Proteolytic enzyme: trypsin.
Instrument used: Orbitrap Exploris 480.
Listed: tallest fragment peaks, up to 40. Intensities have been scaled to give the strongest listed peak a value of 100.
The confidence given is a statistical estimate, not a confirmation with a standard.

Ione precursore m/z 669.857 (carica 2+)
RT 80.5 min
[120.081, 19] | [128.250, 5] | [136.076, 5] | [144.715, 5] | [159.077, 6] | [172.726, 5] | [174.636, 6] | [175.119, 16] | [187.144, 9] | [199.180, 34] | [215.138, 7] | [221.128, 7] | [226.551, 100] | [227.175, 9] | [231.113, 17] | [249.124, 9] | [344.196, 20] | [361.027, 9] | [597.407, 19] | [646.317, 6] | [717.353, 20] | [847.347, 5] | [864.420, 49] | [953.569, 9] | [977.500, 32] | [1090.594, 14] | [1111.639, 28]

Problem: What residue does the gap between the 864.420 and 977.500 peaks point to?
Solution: With a residue mass of 113.084, leucine or isoleucine (L/I) matches the gap of 113.080.

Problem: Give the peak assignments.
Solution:
immonium F: 120.081
y1: 175.119
internal TL-CO: 187.144
internal LI-CO: 199.180
internal TL: 215.138
a2: 221.128
internal LI: 227.175
b2-H2O: 231.113
b2: 249.124
b3-H2O: 344.196
y5: 646.317
y6: 717.353
y7: 864.420
y8: 977.500
y9: 1090.594

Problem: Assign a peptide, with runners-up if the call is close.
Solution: FTLIFANVEER (high)

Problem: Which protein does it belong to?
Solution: NADH-cytochrome b5 reductase (DAEQUDRAFT_815530, A0A165KVI6, Daedalea quercina), residues 235 to 245 (not unique: other genes encoding it, 1).

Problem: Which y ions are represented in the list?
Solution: y1, y5, y6, y7, y8 and y9.

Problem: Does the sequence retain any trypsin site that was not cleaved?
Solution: Zero.

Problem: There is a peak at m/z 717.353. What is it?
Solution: m/z 717.353 is assigned as y6, that is, the last 6 residues (ANVEER), charge 1+.